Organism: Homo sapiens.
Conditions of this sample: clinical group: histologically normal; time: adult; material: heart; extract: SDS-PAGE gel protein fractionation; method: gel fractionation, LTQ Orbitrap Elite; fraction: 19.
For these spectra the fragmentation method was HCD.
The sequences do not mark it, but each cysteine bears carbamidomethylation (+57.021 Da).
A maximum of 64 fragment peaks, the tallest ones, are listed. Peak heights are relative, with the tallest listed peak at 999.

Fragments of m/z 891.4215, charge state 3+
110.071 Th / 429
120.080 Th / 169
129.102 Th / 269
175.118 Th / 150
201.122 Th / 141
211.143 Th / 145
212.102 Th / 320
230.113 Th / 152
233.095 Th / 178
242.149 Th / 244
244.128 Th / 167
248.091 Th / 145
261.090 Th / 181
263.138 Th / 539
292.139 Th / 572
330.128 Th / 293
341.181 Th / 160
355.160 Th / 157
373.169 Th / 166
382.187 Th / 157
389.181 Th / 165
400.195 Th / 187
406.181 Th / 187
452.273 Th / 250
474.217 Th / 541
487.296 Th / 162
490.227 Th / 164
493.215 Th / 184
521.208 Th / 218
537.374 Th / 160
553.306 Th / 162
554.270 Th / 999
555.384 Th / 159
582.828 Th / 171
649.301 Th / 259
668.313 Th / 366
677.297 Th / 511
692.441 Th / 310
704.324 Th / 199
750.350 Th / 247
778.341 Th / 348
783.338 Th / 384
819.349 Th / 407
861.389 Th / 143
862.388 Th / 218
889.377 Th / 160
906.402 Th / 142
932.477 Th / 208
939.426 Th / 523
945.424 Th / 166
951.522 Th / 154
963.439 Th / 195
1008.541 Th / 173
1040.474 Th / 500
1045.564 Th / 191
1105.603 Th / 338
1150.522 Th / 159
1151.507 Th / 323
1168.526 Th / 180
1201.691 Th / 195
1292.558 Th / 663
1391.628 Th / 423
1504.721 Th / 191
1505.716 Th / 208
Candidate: DKETPSGFTVDDVIQTGVDNPGHPF
Estimated probability: 99%
Other contenders: nothing close
Mods: none; Error: +0.9 ppm; Matched intensity: 60%; Neutral mass: 2671.243 Da; Stretches of unproven order: D1-K2, P5-F8, V10-D12, G17-V18, P21-G22, P24-F25
Marked peaks:
110.071 Th / 429 <immonium H>
120.080 Th / 169 <immonium F>
129.102 Th / 269 <none>
175.118 Th / 150 <none>
201.122 Th / 141 <int TV>
211.143 Th / 145 <none>
212.102 Th / 320 <int NP>
230.113 Th / 152 <int QT>
233.095 Th / 178 <none>
242.149 Th / 244 <int IQ>
244.128 Th / 167 <b2>
248.091 Th / 145 <none>
261.090 Th / 181 <none>
263.138 Th / 539 <y2>
292.139 Th / 572 <int PGH>
330.128 Th / 293 <int VDD>
341.181 Th / 160 <none>
355.160 Th / 157 <b3-H2O>
373.169 Th / 166 <b3>
382.187 Th / 157 <y3-H2O>
389.181 Th / 165 <int PSGF>
400.195 Th / 187 <y3>
406.181 Th / 187 <int NPGH>
452.273 Th / 250 <none>
474.217 Th / 541 <b4>
487.296 Th / 162 <none>
490.227 Th / 164 <int PSGFT>
493.215 Th / 184 <none>
521.208 Th / 218 <none>
537.374 Th / 160 <none>
553.306 Th / 162 <none>
554.270 Th / 999 <y5>
555.384 Th / 159 <none>
582.828 Th / 171 <none>
649.301 Th / 259 <none>
668.313 Th / 366 <y6>
677.297 Th / 511 <none>
692.441 Th / 310 <none>
704.324 Th / 199 <none>
750.350 Th / 247 <none>
778.341 Th / 348 <none>
783.338 Th / 384 <y7>
819.349 Th / 407 <none>
861.389 Th / 143 <none>
862.388 Th / 218 <b8>
889.377 Th / 160 <none>
906.402 Th / 142 <none>
932.477 Th / 208 <none>
939.426 Th / 523 <y9>
945.424 Th / 166 <b9-H2O>
951.522 Th / 154 <none>
963.439 Th / 195 <b9>
1008.541 Th / 173 <none>
1040.474 Th / 500 <y10>
1045.564 Th / 191 <none>
1105.603 Th / 338 <none>
1150.522 Th / 159 <none>
1151.507 Th / 323 <y11-NH3>
1168.526 Th / 180 <y11>
1201.691 Th / 195 <none>
1292.558 Th / 663 <b12>
1391.628 Th / 423 <b13>
1504.721 Th / 191 <b14>
1505.716 Th / 208 <b14 isotope>